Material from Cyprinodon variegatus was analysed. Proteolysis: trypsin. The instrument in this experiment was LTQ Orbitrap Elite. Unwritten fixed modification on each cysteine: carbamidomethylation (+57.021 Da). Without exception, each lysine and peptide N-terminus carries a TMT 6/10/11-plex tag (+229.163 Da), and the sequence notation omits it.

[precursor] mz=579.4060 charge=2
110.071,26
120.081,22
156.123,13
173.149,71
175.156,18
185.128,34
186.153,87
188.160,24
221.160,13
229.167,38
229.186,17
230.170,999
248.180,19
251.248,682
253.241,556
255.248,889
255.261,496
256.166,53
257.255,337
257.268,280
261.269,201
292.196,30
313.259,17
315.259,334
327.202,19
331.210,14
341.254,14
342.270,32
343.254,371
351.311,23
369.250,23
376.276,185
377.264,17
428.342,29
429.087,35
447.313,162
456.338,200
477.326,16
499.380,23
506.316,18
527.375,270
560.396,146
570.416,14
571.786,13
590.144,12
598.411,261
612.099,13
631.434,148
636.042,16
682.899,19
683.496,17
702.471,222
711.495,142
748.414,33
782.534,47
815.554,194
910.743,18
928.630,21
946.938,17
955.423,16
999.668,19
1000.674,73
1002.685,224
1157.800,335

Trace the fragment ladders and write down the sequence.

Precursor neutral mass is 1156.797 Da (m/z 579.4060, charge state 2+).

The y ions, taken from the C-terminus, build up from water plus a proton (19.018):
y1 376.276: +357.258 = K(+229.16)
y2 447.313: +71.037 = A
y3 560.396: +113.083 = L/I
y4 631.434: +71.038 = A
y5 702.471: +71.037 = A
y6 815.554: +113.083 = L/I
What remains between the final y ion and the whole peptide (MH+)? 342.25 = L/I with the terminal +229.16

Start at 1.007 (a proton) and follow the b series from the N-terminus:
b1 343.254: +342.247 = L/I with the terminal +229.16
b2 456.338: +113.084 = L/I
b3 527.375: +71.037 = A
b4 598.411: +71.036 = A
b5 711.495: +113.084 = L/I
b6 782.534: +71.039 = A
What is left from the last b ion to MH+ less water: 357.26 = K(+229.16)

It matches ILAALAK, which is 1156.795 Da by calculation. The mass differences alone cannot distinguish L from I.

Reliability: 98%
Annotation: 230.170: intact tag | 256.166: int(LAA) | 315.259: a1 | 327.202: int(AALA) | 343.254: b1 | 369.250: int(LAAL) | 376.276: y1 | 428.342: a2 | 447.313: y2 | 456.338: b2 | 499.380: a3 | 527.375: b3 | 560.396: y3 | 570.416: a4 | 598.411: b4 | 631.434: y4 | 702.471: y5 | 711.495: b5 | 782.534: b6 | 815.554: y6 | 1157.800: prec